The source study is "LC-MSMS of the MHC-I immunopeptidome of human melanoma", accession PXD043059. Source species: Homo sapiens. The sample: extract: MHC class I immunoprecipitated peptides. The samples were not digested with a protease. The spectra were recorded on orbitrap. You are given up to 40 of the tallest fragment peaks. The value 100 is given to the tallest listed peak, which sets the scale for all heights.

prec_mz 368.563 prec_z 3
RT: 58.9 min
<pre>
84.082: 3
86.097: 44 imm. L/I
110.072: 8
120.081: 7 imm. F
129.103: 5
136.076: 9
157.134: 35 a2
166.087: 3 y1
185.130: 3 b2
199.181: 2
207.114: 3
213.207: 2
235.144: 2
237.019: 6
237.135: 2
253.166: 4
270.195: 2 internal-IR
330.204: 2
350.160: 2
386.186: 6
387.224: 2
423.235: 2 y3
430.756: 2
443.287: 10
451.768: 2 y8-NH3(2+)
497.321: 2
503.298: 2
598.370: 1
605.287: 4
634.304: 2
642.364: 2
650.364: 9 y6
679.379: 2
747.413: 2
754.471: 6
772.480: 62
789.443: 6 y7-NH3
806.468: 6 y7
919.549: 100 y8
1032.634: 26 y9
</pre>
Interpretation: AIIRGGLTRF
Conf.: 0.99
Next best: nothing close
Formula: C50H86N16O12; Protein match: Pre-mRNA-splicing factor SYF1 (XAB2, Q9HCS7); Organism: Homo sapiens; Precursor neutral mass: 1102.667 Da; Residues the ladder does not order: G5-L7, T8-R9